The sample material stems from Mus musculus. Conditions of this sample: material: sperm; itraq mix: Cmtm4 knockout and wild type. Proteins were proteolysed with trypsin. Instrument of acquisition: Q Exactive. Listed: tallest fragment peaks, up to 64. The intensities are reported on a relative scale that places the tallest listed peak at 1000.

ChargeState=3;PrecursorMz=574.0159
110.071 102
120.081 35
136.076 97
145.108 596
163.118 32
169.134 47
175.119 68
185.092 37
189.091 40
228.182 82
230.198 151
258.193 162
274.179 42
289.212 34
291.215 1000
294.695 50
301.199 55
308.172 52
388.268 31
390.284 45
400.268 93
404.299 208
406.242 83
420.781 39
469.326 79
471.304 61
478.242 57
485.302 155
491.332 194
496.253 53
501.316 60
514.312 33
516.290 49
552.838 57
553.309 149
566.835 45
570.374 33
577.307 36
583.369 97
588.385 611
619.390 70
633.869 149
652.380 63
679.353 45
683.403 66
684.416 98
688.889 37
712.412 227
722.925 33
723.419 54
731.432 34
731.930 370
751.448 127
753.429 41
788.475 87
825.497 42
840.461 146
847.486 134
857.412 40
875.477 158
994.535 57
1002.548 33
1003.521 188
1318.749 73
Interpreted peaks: {"291.215": "y1 +K[+144.1021]", "404.299": "y2 +I", "491.332": "y3 +S", "588.385": "y4 +P", "294.695": "y4++", "751.448": "y5 +Y", "994.535": "y7 +NE", "633.869": "y8++ +K[+144.1021]", "683.403": "y9++ +V", "731.930": "y10++ +P", "258.193": "b1 +[+144.1021]-L", "420.781": "b5++", "485.302": "b6++ +E", "566.835": "b7++ +Y", "570.374": "y4-H2O", "722.925": "y10-H2O++", "723.419": "y10-NH3++", "230.198": "a1", "185.092": "int(PS)", "469.326": "int(PVK[+144.1021])", "516.290": "int(K[+144.1021]NE)", "583.369": "int(PVK[+144.1021]N)", "679.353": "int(K[+144.1021]NEY)", "712.412": "int(PVK[+144.1021]NE)", "875.477": "int(PVK[+144.1021]NEY)", "136.076": "imm Y", "145.108": "intact tag"}
Candidate peptides:
1. [+144.1021]-LPVK[+144.1021]NEYPSIK[+144.1021] 0.99
Modifications: an iTRAQ 4-plex tag on the N-terminus, an iTRAQ 4-plex tag on K4 and an iTRAQ 4-plex tag on K11; Error: -2.2 ppm; Share of listed intensity explained: 67%; Cleavages seen: 10 of 10; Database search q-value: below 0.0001; Protein: NPC intracellular cholesterol transporter 2 (Npc2, Q9Z0J0); Species: Mus musculus; Residues whose order the peaks leave open: none